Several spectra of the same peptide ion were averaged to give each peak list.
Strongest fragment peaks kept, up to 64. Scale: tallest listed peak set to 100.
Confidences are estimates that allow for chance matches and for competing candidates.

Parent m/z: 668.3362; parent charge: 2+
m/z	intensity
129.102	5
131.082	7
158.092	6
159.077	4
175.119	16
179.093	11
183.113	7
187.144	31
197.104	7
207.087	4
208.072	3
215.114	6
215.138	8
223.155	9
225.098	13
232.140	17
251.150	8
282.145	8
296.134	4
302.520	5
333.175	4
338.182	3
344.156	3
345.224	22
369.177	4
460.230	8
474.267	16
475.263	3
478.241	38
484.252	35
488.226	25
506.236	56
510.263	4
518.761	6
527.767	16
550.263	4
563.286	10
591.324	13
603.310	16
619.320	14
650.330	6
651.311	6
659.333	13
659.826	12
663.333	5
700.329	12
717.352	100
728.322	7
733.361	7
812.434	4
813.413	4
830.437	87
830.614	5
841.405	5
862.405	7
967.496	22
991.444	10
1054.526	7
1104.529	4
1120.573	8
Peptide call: Q[-17.0265]VASHINEEIGR, 99%
Monoisotopic mass: 1334.6579 Da | Explained intensity: 84% | Bonds covered: 10 of 11
Assignments:
129.102	5	unassigned
131.082	7	AS-CO internal
158.092	6	y1-NH3
159.077	4	AS internal
175.119	16	y1
179.093	11	unassigned
183.113	7	a2
187.144	31	unassigned
197.104	7	SH-CO internal
207.087	4	SH-H2O internal
208.072	3	unassigned
215.114	6	y2-NH3
215.138	8	unassigned
223.155	9	HI-CO internal
225.098	13	SH internal
232.140	17	y2
251.150	8	HI internal
282.145	8	b3
296.134	4	ASH internal
302.520	5	unassigned
333.175	4	unassigned
338.182	3	SHI internal
344.156	3	unassigned
345.224	22	y3
369.177	4	b4
460.230	8	unassigned
474.267	16	y4
475.263	3	y4 isotope
478.241	38	a5
484.252	35	y8++
488.226	25	b5-H2O
506.236	56	b5
510.263	4	unassigned
518.761	6	y9-H2O++
527.767	16	y9++
550.263	4	unassigned
563.286	10	y10++
591.324	13	a6
603.310	16	y5
619.320	14	b6
650.330	6	unassigned
651.311	6	unassigned
659.333	13	precursor-H2O++
659.826	12	precursor-NH3++
663.333	5	unassigned
700.329	12	y6-NH3
717.352	100	y6
728.322	7	unassigned
733.361	7	b7
812.434	4	unassigned
813.413	4	y7-NH3
830.437	87	y7
830.614	5	unassigned
841.405	5	unassigned
862.405	7	b8
967.496	22	y8
991.444	10	b9
1054.526	7	y9
1104.529	4	b10
1120.573	8	unassigned

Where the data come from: The biological material was derived from Escherichia coli. Fragmentation by HCD.